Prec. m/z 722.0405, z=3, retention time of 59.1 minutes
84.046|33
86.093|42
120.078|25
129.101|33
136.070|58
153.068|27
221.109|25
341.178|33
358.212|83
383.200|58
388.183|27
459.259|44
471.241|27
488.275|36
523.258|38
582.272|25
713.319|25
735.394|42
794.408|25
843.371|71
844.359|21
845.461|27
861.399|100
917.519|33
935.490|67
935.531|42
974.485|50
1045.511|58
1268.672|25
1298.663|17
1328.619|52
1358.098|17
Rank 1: QIQGM[Oxidation]SAELAIASLEFTPNK
Match confidence: 90%
Mods: oxidation on M5
Elemental formula: C94H154N24O32S
Calculated mass: 2163.0882 Da
Precursor error: +5.3 ppm
Matched intensity: 53%
Observed mass: 2163.100 Da
Order not fixed by the main ion series: Q1-E8, I11-A12, S13-L14, E15-F16, P18-K20
Fragment ions: Imm-E-H2O 84.05; y1-H2O 129.10; y3-NH3 341.18; y3 358.21; y4 459.26; y6 735.39; b8-H2O 843.37; b8-NH3 844.36; b8 861.40; y8-H2O 917.52; y8 935.49; b9 974.49; b10 1045.51; b13-H2O 1298.66

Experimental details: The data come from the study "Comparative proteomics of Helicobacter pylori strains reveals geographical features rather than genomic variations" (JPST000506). Proteins were cut into peptides with trypsin.